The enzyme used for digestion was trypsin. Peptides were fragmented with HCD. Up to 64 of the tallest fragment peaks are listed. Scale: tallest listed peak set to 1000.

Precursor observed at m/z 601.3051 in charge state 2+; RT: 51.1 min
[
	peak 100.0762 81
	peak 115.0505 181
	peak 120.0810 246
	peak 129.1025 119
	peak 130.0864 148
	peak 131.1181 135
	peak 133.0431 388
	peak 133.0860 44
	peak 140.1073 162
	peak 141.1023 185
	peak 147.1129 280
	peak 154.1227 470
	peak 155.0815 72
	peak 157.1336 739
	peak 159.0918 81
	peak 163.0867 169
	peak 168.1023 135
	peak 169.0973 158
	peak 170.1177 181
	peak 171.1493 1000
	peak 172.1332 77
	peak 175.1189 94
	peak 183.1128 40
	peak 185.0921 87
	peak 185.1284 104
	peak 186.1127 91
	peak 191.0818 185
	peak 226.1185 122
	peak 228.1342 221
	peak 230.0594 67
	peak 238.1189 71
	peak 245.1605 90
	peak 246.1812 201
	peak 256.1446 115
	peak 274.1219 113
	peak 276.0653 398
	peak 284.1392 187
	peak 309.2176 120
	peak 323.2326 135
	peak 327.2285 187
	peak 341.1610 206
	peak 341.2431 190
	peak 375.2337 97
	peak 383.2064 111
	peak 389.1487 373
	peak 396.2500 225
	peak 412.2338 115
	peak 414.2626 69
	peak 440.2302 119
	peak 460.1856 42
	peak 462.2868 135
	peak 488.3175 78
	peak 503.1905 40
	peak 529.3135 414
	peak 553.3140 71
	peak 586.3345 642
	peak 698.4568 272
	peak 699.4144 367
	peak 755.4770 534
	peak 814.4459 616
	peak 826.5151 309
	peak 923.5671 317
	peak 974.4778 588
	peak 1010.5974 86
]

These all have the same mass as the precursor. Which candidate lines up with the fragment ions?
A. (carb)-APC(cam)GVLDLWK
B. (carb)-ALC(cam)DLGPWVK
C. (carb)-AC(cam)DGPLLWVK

B; (carb)-ALC(cam)DLGPWVK.

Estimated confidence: 85%
Fragment matches: 115.0505 (b1), 129.1025 (y1-H2O), 130.0864 (y1-NH3), 133.0431 (immonium C(cam)), 147.1129 (y1), 159.0918 (immonium W), 228.1342 (b2), 246.1812 (y2), 341.1610 (int(GPW)), 383.2064 (int(PWV)), 389.1487 (int(LC(cam)D)), 440.2302 (int(GPWV)), 503.1905 (b4), 529.3135 (y4), 586.3345 (y5), 699.4144 (y6), 814.4459 (y7), 974.4778 (y8)